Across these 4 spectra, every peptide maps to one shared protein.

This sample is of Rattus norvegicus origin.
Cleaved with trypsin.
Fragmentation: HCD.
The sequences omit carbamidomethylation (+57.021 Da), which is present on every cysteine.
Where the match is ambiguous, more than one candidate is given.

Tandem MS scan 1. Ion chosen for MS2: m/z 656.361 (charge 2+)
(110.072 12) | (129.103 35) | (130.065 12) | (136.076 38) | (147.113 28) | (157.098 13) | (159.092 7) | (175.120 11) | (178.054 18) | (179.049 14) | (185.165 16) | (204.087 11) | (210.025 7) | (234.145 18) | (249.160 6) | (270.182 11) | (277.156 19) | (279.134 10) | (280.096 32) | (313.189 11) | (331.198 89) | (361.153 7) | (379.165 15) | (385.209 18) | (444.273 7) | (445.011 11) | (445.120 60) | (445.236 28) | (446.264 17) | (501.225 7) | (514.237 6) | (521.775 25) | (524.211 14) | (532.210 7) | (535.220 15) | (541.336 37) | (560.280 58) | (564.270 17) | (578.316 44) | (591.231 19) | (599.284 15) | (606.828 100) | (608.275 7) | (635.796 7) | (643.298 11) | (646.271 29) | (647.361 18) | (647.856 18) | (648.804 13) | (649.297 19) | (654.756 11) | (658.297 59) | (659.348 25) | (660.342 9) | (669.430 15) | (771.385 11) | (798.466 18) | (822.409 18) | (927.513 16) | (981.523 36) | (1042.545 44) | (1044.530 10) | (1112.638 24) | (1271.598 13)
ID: VGLDEEKPLPSK
Match probability: 0.99
Assignments:
y1	147.11
y2	234.15
y3	331.20
y5	541.34
y6	669.43
y7	798.47
y8	927.51
y9	1042.55
y9++	521.78
y10++	578.32
y11++	606.83
b2	157.10
b3	270.18
b4	385.21
b6	643.30
b7	771.39
b9	981.52
y3-H2O	313.19
a2	129.10
p-H2O++	647.36
p-NH3++	647.86

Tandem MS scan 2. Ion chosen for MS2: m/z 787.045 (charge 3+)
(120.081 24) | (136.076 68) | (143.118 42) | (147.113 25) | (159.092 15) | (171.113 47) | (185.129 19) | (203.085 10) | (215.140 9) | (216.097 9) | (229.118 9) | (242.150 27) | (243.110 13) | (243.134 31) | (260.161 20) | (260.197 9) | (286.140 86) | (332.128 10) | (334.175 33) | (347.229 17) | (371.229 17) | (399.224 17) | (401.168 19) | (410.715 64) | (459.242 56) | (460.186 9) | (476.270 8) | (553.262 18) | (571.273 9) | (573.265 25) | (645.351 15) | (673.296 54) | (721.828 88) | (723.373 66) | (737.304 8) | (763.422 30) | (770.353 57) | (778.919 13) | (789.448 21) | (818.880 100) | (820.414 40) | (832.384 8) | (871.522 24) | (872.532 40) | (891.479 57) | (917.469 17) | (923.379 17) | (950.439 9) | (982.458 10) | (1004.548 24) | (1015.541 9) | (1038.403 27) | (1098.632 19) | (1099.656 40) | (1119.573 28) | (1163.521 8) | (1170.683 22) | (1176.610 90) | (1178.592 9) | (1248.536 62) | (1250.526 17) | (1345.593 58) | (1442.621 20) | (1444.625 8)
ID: VAYIEFPPPPPLDADQMESDK
Match probability: 0.99
Assignments:
y1	147.11
y6	737.30
y8	923.38
y9	1038.40
y11	1248.54
y12	1345.59
y12++	673.30
y13	1442.62
y13++	721.83
y14++	770.35
y15++	818.88
b2	171.11
b3	334.18
b6	723.37
b7	820.41
b8	917.47
a2	143.12
internal IE-CO	215.14
internal LD	229.12
internal IE	243.13
internal YIEF	553.26
Imm-F	120.08
Imm-Y	136.08

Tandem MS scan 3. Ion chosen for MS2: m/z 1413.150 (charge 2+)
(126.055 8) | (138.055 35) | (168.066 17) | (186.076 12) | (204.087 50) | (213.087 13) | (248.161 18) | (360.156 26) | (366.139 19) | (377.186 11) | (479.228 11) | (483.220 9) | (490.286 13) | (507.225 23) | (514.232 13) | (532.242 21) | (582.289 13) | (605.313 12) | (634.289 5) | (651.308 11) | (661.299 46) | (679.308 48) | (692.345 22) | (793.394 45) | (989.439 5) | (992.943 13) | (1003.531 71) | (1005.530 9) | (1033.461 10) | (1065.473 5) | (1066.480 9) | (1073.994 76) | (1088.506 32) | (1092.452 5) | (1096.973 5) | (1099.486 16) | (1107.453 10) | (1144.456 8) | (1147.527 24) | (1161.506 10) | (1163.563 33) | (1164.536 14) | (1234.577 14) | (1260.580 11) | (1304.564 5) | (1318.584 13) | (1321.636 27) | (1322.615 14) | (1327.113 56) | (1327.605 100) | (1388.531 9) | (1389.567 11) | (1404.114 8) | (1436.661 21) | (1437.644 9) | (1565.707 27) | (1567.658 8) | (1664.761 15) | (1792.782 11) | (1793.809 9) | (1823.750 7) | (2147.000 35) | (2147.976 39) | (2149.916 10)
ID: ATPDFFPEQQVEDSACPITSDLETK
Match probability: 0.99
Assignments:
y2	248.16
y4	490.29
y5	605.31
y6	692.35
y7	793.39
y9	1003.53
y10	1163.56
y12	1321.64
y13	1436.66
y14	1565.71
y15	1664.76
y19	2147.00
y19++	1073.99
y20++	1147.53
y23++	1327.11
b5	532.24
b6	679.31
b9	1033.46
b10	1161.51
b11	1260.58
y19-NH3++	1065.47
y23-NH3++	1318.58
b5-H2O	514.23
b6-H2O	661.30
internal PD	213.09
internal PDF	360.16
internal PEQQ	483.22
internal PDFF	507.23
internal PEQQV	582.29
y23++ M+1	1327.61

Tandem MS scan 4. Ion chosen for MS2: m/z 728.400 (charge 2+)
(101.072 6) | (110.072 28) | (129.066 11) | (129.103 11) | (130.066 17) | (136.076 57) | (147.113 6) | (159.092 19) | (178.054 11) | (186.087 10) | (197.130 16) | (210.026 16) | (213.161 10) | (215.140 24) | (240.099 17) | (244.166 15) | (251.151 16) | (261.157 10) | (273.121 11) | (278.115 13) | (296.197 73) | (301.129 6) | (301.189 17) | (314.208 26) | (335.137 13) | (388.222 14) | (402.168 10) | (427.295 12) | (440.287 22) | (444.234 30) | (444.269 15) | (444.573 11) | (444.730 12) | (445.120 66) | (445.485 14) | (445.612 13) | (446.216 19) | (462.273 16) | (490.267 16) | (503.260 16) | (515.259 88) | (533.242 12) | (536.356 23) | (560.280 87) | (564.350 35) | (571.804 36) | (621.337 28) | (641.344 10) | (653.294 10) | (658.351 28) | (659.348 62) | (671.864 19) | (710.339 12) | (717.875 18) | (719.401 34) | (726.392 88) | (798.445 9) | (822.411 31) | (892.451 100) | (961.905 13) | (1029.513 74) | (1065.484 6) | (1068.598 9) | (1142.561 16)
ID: LTVLHYAGNVSGPK
Match probability: 0.99
Assignments:
y1	147.11
y2	244.17
y3	301.19
y4	388.22
y7	658.35
y9	892.45
y10	1029.51
y10++	515.26
y11++	571.80
y12++	621.34
y13++	671.86
b2	215.14
b3	314.21
b4	427.30
b5	564.35
b7	798.45
b10	1068.60
y1-H2O	129.10
b2-H2O	197.13
b3-H2O	296.20
a5	536.36
p-H2O++	719.40
internal AG-CO	101.07
internal AG	129.07
internal VL	213.16
internal LH	251.15
internal HY	301.13
Imm-H	110.07
Imm-Y	136.08

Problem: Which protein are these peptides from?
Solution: Ankyrin 3 (Ank3, A0ABK0M8U1).